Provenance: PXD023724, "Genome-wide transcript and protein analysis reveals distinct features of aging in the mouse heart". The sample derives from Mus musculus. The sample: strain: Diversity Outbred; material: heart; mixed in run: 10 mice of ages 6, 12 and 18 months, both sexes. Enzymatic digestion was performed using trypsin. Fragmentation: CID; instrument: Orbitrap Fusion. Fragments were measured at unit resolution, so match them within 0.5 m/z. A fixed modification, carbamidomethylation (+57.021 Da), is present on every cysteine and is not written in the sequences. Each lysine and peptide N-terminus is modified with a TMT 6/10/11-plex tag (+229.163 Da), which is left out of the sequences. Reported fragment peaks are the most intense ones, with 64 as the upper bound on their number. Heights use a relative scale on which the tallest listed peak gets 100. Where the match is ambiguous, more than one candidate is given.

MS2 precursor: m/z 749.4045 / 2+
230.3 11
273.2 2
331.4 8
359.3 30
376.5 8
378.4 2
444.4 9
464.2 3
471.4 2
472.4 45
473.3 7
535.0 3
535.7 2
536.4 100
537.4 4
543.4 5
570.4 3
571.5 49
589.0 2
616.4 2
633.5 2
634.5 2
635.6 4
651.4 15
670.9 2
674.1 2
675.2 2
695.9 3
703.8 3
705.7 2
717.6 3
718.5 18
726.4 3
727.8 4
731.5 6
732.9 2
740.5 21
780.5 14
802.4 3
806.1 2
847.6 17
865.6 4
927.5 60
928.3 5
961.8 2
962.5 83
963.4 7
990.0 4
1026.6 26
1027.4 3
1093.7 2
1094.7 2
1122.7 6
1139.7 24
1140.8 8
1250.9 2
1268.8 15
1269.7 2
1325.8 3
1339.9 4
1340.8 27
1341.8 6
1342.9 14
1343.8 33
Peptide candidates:
#1 ELVFEDCK	high
PTMs: only the fixed ones
Theoretical neutral mass: 1496.7951 Da
Precursor mass error: -0.4 ppm
Intensity explained: 73%
Backbone bonds with an ion: 7 of 7
Protein: Isovaleryl-CoA dehydrogenase, mitochondrial (Ivd, Q9JHI5)
Protein positions: 253-260
Measured neutral mass: 1496.794 Da
Fragment matches: 376.5 [y1+], 536.4 [y2+], 651.4 [y3+], 780.5 [y4+], 927.5 [y5+], 464.2 [y5++], 1026.6 [y6+], 1139.7 [y7+], 570.4 [y7++], 359.3 [b1+], 472.4 [b2+], 571.5 [b3+], 718.5 [b4+], 847.6 [b5+], 962.5 [b6+], 633.5 [y3-H2O+], 331.4 [a1+], 444.4 [a2+], 543.4 [a3+], 740.5 [precursor-H2O++], 473.3 [b2+ M+1], 537.4 [y2+ M+1], 963.4 [b6+ M+1], 1140.8 [y7+ M+1]